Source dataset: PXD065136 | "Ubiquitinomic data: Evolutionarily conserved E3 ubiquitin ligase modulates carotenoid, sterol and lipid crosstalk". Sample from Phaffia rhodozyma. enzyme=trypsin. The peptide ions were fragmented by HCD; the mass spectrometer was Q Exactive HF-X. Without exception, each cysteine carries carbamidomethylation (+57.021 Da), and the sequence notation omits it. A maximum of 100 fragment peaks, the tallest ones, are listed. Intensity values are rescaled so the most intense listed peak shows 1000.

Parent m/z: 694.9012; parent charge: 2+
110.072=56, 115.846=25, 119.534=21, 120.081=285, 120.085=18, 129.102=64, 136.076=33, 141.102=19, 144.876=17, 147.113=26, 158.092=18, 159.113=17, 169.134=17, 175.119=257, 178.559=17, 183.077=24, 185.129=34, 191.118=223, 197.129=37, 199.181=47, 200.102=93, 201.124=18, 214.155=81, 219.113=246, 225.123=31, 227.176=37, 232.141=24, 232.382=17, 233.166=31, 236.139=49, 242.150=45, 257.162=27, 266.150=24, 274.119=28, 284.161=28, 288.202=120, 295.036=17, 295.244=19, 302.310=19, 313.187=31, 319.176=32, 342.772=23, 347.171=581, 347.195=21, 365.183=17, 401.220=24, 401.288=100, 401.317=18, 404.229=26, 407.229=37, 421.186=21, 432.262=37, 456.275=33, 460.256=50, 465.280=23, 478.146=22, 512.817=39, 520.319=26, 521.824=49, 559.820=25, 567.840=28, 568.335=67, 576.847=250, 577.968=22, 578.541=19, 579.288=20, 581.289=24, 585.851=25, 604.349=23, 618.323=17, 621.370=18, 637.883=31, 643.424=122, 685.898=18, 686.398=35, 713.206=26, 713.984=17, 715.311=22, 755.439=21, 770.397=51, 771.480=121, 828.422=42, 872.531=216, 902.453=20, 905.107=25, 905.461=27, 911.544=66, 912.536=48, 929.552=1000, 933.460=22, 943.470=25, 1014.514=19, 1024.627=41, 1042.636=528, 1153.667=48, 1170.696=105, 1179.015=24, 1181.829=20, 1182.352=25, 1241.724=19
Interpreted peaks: 175.119 -> y1, 288.202 -> y2, 401.288 -> y3, 643.424 -> y4, 771.480 -> y5, 872.531 -> y6, 929.552 -> y7, 465.280 -> y7++, 1042.636 -> y8, 521.824 -> y8++, 1170.696 -> y9, 585.851 -> y9++, 1241.724 -> y10, 621.370 -> y10++, 219.113 -> b2, 347.171 -> b3, 460.256 -> b4, 618.323 -> b6, 158.092 -> y1-NH3, 911.544 -> y7-H2O, 456.275 -> y7-H2O++, 1024.627 -> y8-H2O, 512.817 -> y8-H2O++, 1153.667 -> y9-NH3, 576.847 -> y9-H2O++, 191.118 -> a2, 319.176 -> a3, 432.262 -> a4, 685.898 -> prec-H2O++, 199.181 -> internal LL-CO, 200.102 -> internal AQ, 214.155 -> internal QL-CO, 227.176 -> internal LL, 242.150 -> internal QL, 313.187 -> internal AQL, 120.081 -> immonium F
Best candidate: FAQLGTQK[GG]LLR (prob. 99%)
Chemical formula: C62H105N19O17
Calculated monoisotopic mass: 1387.7936 Da
Matched intensity: 75%
Bonds covered: 10 of 10
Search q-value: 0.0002